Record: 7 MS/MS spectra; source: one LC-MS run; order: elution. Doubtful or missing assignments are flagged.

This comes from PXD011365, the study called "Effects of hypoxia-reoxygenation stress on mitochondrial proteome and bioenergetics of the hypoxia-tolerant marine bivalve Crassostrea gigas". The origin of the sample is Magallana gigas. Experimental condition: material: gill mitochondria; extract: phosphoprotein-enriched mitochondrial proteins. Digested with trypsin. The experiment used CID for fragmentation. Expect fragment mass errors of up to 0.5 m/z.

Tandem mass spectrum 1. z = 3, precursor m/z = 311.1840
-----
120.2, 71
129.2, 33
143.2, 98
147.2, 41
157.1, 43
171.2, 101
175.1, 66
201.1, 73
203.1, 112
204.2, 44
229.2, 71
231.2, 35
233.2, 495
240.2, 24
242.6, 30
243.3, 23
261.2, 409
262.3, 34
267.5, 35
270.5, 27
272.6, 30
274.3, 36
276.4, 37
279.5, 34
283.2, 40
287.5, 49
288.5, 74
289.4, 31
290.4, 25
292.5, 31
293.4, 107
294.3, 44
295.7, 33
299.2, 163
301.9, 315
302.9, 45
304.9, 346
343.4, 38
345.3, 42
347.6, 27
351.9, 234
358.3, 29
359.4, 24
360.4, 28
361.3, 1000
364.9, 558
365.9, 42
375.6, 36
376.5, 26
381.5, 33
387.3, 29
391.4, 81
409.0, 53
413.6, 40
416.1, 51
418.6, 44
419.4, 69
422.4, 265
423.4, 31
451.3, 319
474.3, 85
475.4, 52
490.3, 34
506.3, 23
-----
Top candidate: SLC[+57.0215]LLGLR
Confidence: tentative
Labelled peaks:
-----
120.2, 71 (unknown)
129.2, 33 (unknown)
143.2, 98 (unknown)
147.2, 41 (unknown)
157.1, 43 (unknown)
171.2, 101 (unknown)
175.1, 66 (y1)
201.1, 73 (b2)
203.1, 112 (unknown)
204.2, 44 (unknown)
229.2, 71 (unknown)
231.2, 35 (unknown)
233.2, 495 (unknown)
240.2, 24 (unknown)
242.6, 30 (unknown)
243.3, 23 (unknown)
261.2, 409 (unknown)
262.3, 34 (unknown)
267.5, 35 (unknown)
270.5, 27 (unknown)
272.6, 30 (unknown)
274.3, 36 (unknown)
276.4, 37 (unknown)
279.5, 34 (unknown)
283.2, 40 (unknown)
287.5, 49 (unknown)
288.5, 74 (unknown)
289.4, 31 (unknown)
290.4, 25 (unknown)
292.5, 31 (unknown)
293.4, 107 (unknown)
294.3, 44 (unknown)
295.7, 33 (unknown)
299.2, 163 (unknown)
301.9, 315 (unknown)
302.9, 45 (unknown)
304.9, 346 (unknown)
343.4, 38 (unknown)
345.3, 42 (y3)
347.6, 27 (unknown)
351.9, 234 (unknown)
358.3, 29 (unknown)
359.4, 24 (unknown)
360.4, 28 (unknown)
361.3, 1000 (b3)
364.9, 558 (unknown)
365.9, 42 (unknown)
375.6, 36 (unknown)
376.5, 26 (unknown)
381.5, 33 (unknown)
387.3, 29 (unknown)
391.4, 81 (unknown)
409.0, 53 (unknown)
413.6, 40 (unknown)
416.1, 51 (unknown)
418.6, 44 (unknown)
419.4, 69 (unknown)
422.4, 265 (unknown)
423.4, 31 (unknown)
451.3, 319 (unknown)
474.3, 85 (b4)
475.4, 52 (unknown)
490.3, 34 (unknown)
506.3, 23 (unknown)
-----

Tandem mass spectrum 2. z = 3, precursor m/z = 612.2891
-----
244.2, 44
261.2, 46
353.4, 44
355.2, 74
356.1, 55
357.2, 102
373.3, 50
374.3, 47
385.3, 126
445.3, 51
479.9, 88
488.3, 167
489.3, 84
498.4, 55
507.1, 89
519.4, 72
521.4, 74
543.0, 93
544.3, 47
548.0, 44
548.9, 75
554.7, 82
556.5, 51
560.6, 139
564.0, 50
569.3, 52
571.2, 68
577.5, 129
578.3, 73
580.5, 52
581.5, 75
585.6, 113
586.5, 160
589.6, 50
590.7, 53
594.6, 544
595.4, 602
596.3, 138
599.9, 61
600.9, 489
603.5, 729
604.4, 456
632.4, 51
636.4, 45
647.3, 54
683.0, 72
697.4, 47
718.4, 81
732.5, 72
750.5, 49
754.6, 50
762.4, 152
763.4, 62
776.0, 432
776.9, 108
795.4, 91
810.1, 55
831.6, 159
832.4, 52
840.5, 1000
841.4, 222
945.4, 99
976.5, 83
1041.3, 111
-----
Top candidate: not identified

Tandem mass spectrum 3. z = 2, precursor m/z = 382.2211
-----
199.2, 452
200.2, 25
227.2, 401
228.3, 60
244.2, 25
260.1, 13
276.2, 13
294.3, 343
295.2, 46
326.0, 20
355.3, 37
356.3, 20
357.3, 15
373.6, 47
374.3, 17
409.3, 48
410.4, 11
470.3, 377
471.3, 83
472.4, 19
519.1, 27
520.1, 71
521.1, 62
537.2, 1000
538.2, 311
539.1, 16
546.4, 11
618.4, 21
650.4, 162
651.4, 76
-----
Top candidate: none found

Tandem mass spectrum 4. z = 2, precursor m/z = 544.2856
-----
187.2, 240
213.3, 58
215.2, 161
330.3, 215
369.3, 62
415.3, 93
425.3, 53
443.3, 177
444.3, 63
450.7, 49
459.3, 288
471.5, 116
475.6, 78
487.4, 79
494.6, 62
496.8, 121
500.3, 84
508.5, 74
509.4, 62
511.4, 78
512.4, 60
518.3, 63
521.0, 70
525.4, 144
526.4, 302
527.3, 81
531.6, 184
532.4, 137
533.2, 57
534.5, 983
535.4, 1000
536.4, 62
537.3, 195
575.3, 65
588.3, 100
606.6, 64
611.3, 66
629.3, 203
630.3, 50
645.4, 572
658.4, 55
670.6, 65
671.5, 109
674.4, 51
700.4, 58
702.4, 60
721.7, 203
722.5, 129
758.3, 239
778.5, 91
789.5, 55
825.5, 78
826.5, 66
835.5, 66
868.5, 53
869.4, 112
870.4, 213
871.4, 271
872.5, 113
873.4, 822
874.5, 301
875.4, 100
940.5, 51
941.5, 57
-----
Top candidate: TLDLGEPNTK
Confidence: good
Labelled peaks:
-----
187.2, 240 (a2)
213.3, 58 (unknown)
215.2, 161 (b2)
330.3, 215 (b3)
369.3, 62 (unknown)
415.3, 93 (a4)
425.3, 53 (b4-18)
443.3, 177 (b4)
444.3, 63 (b4 13C)
450.7, 49 (unknown)
459.3, 288 (y4)
471.5, 116 (unknown)
475.6, 78 (unknown)
487.4, 79 (unknown)
494.6, 62 (unknown)
496.8, 121 (unknown)
500.3, 84 (b5)
508.5, 74 (unknown)
509.4, 62 (unknown)
511.4, 78 (unknown)
512.4, 60 (unknown)
518.3, 63 (unknown)
521.0, 70 (unknown)
525.4, 144 (unknown)
526.4, 302 (unknown)
527.3, 81 (unknown)
531.6, 184 (unknown)
532.4, 137 (unknown)
533.2, 57 (unknown)
534.5, 983 (unknown)
535.4, 1000 (p-18^2)
536.4, 62 (unknown)
537.3, 195 (unknown)
575.3, 65 (unknown)
588.3, 100 (y5)
606.6, 64 (unknown)
611.3, 66 (b6-18)
629.3, 203 (b6)
630.3, 50 (b6 13C)
645.4, 572 (y6)
658.4, 55 (unknown)
670.6, 65 (unknown)
671.5, 109 (unknown)
674.4, 51 (unknown)
700.4, 58 (unknown)
702.4, 60 (unknown)
721.7, 203 (unknown)
722.5, 129 (unknown)
758.3, 239 (y7)
778.5, 91 (unknown)
789.5, 55 (unknown)
825.5, 78 (unknown)
826.5, 66 (unknown)
835.5, 66 (unknown)
868.5, 53 (unknown)
869.4, 112 (unknown)
870.4, 213 (unknown)
871.4, 271 (unknown)
872.5, 113 (unknown)
873.4, 822 (y8)
874.5, 301 (y8 13C)
875.4, 100 (unknown)
940.5, 51 (unknown)
941.5, 57 (b9)
-----

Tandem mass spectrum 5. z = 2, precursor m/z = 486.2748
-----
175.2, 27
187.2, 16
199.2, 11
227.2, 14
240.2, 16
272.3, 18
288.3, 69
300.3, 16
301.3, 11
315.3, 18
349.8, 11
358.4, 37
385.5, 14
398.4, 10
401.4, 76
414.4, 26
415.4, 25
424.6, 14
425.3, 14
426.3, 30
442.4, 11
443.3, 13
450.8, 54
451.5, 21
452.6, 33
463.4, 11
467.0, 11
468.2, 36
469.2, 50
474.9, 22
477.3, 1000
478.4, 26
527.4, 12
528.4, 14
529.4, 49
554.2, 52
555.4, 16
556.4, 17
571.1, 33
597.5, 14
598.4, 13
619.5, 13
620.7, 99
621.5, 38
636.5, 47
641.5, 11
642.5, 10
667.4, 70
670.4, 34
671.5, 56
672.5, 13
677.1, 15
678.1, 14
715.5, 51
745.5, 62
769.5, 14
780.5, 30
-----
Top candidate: QQWQILR
Confidence: fair
Labelled peaks:
-----
175.2, 27 (y1)
187.2, 16 (unknown)
199.2, 11 (unknown)
227.2, 14 (unknown)
240.2, 16 (unknown)
272.3, 18 (unknown)
288.3, 69 (y2)
300.3, 16 (unknown)
301.3, 11 (unknown)
315.3, 18 (unknown)
349.8, 11 (unknown)
358.4, 37 (y5^2)
385.5, 14 (unknown)
398.4, 10 (unknown)
401.4, 76 (y3)
414.4, 26 (unknown)
415.4, 25 (unknown)
424.6, 14 (unknown)
425.3, 14 (unknown)
426.3, 30 (b3-17)
442.4, 11 (unknown)
443.3, 13 (unknown)
450.8, 54 (unknown)
451.5, 21 (unknown)
452.6, 33 (unknown)
463.4, 11 (unknown)
467.0, 11 (unknown)
468.2, 36 (unknown)
469.2, 50 (unknown)
474.9, 22 (unknown)
477.3, 1000 (p-18^2)
478.4, 26 (unknown)
527.4, 12 (unknown)
528.4, 14 (unknown)
529.4, 49 (y4)
554.2, 52 (b4-17)
555.4, 16 (b4-17 13C)
556.4, 17 (unknown)
571.1, 33 (unknown)
597.5, 14 (unknown)
598.4, 13 (unknown)
619.5, 13 (unknown)
620.7, 99 (unknown)
621.5, 38 (unknown)
636.5, 47 (unknown)
641.5, 11 (unknown)
642.5, 10 (unknown)
667.4, 70 (b5-17)
670.4, 34 (unknown)
671.5, 56 (unknown)
672.5, 13 (unknown)
677.1, 15 (unknown)
678.1, 14 (unknown)
715.5, 51 (y5)
745.5, 62 (unknown)
769.5, 14 (unknown)
780.5, 30 (b6-17)
-----

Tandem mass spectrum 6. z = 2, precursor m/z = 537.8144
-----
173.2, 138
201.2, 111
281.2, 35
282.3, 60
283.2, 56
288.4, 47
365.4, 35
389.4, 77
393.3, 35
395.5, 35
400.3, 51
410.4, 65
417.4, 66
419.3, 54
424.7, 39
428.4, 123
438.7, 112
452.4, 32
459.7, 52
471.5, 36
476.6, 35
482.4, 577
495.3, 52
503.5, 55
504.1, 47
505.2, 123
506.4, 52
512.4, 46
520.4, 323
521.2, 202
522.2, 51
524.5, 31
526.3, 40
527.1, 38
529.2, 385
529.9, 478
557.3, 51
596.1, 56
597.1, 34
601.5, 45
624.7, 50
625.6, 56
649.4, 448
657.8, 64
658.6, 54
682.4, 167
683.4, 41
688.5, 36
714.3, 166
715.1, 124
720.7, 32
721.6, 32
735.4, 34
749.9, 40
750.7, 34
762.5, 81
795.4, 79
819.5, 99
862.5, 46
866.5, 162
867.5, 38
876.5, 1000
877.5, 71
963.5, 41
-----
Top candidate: unknown

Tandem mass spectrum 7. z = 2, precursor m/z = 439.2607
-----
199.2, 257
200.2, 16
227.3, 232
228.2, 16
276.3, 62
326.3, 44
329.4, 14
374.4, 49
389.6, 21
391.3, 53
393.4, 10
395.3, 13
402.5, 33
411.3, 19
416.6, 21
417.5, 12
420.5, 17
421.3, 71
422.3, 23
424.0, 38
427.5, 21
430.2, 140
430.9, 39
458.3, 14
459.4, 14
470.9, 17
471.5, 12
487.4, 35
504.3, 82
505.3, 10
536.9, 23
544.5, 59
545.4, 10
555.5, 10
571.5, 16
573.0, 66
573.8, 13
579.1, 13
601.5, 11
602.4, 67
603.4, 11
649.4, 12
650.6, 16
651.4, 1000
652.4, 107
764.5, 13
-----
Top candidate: LIFLDTR
Confidence: fair
Runners-up: ILFDLTR, speculative
The evidence is split between these peptides.
Labelled peaks, assuming the first:
-----
199.2, 257 (a2)
200.2, 16 (unknown)
227.3, 232 (b2)
228.2, 16 (unknown)
276.3, 62 (y2)
326.3, 44 (y5^2)
329.4, 14 (unknown)
374.4, 49 (unknown)
389.6, 21 (unknown)
391.3, 53 (y3)
393.4, 10 (unknown)
395.3, 13 (unknown)
402.5, 33 (unknown)
411.3, 19 (unknown)
416.6, 21 (unknown)
417.5, 12 (unknown)
420.5, 17 (unknown)
421.3, 71 (unknown)
422.3, 23 (unknown)
424.0, 38 (unknown)
427.5, 21 (unknown)
430.2, 140 (p-18^2)
430.9, 39 (unknown)
458.3, 14 (unknown)
459.4, 14 (unknown)
470.9, 17 (unknown)
471.5, 12 (unknown)
487.4, 35 (unknown)
504.3, 82 (y4)
505.3, 10 (y4 13C)
536.9, 23 (unknown)
544.5, 59 (unknown)
545.4, 10 (unknown)
555.5, 10 (unknown)
571.5, 16 (unknown)
573.0, 66 (unknown)
573.8, 13 (unknown)
579.1, 13 (unknown)
601.5, 11 (unknown)
602.4, 67 (b5)
603.4, 11 (b5 13C)
649.4, 12 (unknown)
650.6, 16 (unknown)
651.4, 1000 (y5)
652.4, 107 (y5 13C)
764.5, 13 (unknown)
-----